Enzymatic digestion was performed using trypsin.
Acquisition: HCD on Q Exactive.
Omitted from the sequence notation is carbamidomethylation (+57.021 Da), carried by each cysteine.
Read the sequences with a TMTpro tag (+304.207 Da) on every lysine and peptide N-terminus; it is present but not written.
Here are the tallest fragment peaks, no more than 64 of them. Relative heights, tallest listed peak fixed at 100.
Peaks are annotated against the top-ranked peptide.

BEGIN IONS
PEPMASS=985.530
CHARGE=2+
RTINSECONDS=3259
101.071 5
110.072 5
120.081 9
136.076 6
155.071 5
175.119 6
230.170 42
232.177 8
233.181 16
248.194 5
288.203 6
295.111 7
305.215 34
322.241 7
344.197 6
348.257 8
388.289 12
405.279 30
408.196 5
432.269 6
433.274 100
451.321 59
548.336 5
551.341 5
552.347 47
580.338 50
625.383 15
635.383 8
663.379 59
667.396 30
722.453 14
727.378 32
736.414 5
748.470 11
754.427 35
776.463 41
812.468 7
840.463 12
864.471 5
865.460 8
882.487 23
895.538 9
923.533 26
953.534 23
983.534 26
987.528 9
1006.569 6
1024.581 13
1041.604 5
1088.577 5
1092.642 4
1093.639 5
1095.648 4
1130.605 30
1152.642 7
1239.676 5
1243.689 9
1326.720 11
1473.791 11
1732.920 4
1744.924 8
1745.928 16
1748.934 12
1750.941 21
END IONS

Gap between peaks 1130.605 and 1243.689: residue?
The observed gap, 113.084, agrees with the residue mass of leucine or isoleucine (L/I), 113.084.

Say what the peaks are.
m/z 451.321: y1 +K
m/z 667.396: y3 +SE
m/z 754.427: y4 +S
m/z 882.487: y5 +Q
m/z 983.534: y6 +T
m/z 1130.605: y7 +F
m/z 1243.689: y8 +I
m/z 433.274: b1 +Q
m/z 580.338: b2 +F
m/z 727.378: b3 +M(+15.99)
m/z 840.463: b4 +I
m/z 987.528: b5 +F
m/z 1088.577: b6 +T
m/z 736.414: y4-H2O
m/z 864.471: y5-H2O
m/z 865.460: y5-NH3
m/z 1326.720: y9-CH4SO
m/z 1473.791: y10-CH4SO
m/z 663.379: b3-CH4SO
m/z 776.463: b4-CH4SO
m/z 923.533: b5-CH4SO
m/z 1024.581: b6-CH4SO
m/z 1152.642: b7-CH4SO
m/z 1239.676: b8-CH4SO
m/z 405.279: a1
m/z 552.347: a2
m/z 812.468: a4
m/z 953.534: precursor-CH4SO^2+
m/z 295.111: int. FM(+15.99)
m/z 408.196: int. FM(+15.99)I
m/z 101.071: imm Q
m/z 120.081: imm F
m/z 305.215: intact tag

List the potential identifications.
1. QFM(+15.99)IFTQSSEK: 0.99

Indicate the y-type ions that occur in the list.
y1, y3, y4, y5, y6, y7 and y8.

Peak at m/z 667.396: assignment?
The peak at m/z 667.396 comes from y3, that is, the last 3 residues (SEK), charge 1+.

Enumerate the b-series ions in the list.
b1, b2, b3, b4, b5 and b6.